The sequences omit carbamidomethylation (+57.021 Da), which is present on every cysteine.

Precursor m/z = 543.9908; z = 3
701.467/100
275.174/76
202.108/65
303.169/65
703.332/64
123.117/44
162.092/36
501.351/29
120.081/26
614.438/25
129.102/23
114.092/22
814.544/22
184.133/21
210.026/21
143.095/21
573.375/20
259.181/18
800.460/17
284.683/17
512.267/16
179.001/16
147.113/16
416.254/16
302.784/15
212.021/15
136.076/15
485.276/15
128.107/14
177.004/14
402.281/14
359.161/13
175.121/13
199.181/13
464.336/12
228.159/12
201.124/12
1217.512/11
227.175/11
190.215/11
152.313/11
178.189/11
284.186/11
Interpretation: (+26)-IYIDDGLISLVVRK
Estimated probability: 0.90
Monoisotopic mass: 1628.9501 Da | Error: +0.3 ppm | Intensity explained: 48% | Bonds covered: 9 of 13 | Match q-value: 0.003 | Organism: Mus musculus
Peak labels:
- 129.102: y1-18
- 136.076: imm. Y
- 147.113: y1
- 199.181: internal LI-28
- 201.124: internal IS
- 227.175: internal LI
- 275.174: a2
- 303.169: b2
- 402.281: y3
- 416.254: b3
- 501.351: y4
- 614.438: y5
- 701.467: y6
- 703.332: b6
- 814.544: y7

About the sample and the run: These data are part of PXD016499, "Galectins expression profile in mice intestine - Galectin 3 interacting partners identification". Species sampled: Mus musculus. The sample: strain: C57BL/6; material: jejunum enterocytes. Proteolysis: trypsin. Method used for fragmentation: HCD.